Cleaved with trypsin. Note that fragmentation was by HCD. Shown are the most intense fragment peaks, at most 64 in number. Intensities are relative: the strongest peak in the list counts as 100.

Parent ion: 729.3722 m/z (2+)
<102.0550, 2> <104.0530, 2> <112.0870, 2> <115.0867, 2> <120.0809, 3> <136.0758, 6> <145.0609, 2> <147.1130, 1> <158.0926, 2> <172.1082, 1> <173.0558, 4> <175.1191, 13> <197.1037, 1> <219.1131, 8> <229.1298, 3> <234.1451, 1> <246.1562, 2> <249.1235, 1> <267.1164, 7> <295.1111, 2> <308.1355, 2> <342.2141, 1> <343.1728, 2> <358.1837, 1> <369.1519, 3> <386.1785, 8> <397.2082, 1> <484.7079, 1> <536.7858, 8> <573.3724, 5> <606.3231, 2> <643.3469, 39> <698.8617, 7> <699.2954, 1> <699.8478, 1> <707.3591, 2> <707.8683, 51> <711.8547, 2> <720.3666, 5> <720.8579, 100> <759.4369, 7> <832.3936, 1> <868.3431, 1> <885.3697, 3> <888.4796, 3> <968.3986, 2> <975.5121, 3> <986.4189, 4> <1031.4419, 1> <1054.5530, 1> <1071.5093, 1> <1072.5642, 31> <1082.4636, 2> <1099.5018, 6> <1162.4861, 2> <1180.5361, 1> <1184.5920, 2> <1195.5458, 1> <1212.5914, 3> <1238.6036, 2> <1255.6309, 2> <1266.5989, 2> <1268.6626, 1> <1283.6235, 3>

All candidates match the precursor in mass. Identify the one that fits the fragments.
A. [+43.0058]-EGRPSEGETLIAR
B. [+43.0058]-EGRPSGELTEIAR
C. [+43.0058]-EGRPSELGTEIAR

Chosen: A ([+43.0058]-EGRPSEGETLIAR). Number of matched b and y ions: 16 for A, 12 for B and 14 for C.

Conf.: 0.85
Assignments: 175.1191: y1 | 246.1562: y2 | 573.3724: y5 | 759.4369: y7 | 888.4796: y8 | 975.5121: y9 | 1072.5642: y10 | 536.7858: y10^2 | 643.3469: y12^2 | 173.0558: b1 | 386.1785: b3 | 885.3697: b8 | 986.4189: b9 | 1099.5018: b10 | 1212.5914: b11 | 1283.6235: b12 | 158.0926: y1-17 | 229.1298: y2-17 | 342.2141: y3-17 | 1054.5530: y10-18 | 606.3231: y11-17^2 | 1268.6626: y12-17 | 369.1519: b3-17 | 868.3431: b8-17 | 968.3986: b9-18 | 484.7079: b9-18^2 | 1266.5989: b12-17 | 145.0609: a1 | 358.1837: a3 | 1071.5093: a10 | 1184.5920: a11 | 1255.6309: a12 | 720.3666: parent-18^2 | 720.8579: parent-17^2 | 102.0550: immonium E | 112.0870: immonium R-17